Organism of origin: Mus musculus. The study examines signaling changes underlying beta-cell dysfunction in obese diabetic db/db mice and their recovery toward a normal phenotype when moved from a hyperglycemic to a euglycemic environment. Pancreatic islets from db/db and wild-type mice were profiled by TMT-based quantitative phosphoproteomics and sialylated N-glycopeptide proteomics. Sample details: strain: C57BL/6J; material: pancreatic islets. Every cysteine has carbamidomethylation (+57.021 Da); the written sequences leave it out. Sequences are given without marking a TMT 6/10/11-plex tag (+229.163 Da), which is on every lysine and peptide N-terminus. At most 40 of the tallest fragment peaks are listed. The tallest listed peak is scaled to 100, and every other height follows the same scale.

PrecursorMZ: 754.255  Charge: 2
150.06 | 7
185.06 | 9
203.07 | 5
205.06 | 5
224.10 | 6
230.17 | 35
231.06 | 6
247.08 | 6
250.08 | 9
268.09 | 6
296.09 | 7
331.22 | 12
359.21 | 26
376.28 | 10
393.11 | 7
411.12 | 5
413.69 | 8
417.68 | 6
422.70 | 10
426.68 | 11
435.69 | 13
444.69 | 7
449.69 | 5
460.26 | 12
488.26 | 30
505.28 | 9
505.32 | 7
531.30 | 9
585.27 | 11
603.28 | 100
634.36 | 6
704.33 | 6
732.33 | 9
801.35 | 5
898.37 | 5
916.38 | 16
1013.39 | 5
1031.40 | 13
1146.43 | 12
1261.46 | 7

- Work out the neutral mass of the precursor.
  The m/z less the proton mass (1.00728), all multiplied by 2, is 1506.495 Da.

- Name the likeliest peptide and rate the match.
  1) EEDES(+79.97)DDDNM	0.99

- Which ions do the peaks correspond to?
  150.06 (y1+ +M); 359.21 (b1+ +E); 488.26 (b2+ +E); 603.28 (b3+ +D); 732.33 (b4+ +E); 247.08 (y2-NH3+); 585.27 (b3-H2O+); 801.35 (b5-H3PO4+); 916.38 (b6-H3PO4+); 1031.40 (b7-H3PO4+); 1146.43 (b8-H3PO4+); 331.22 (a1+); 460.26 (a2+); 704.33 (a4+); 203.07 (int(DD-CO)); 231.06 (int(DD)); 230.17 (intact tag)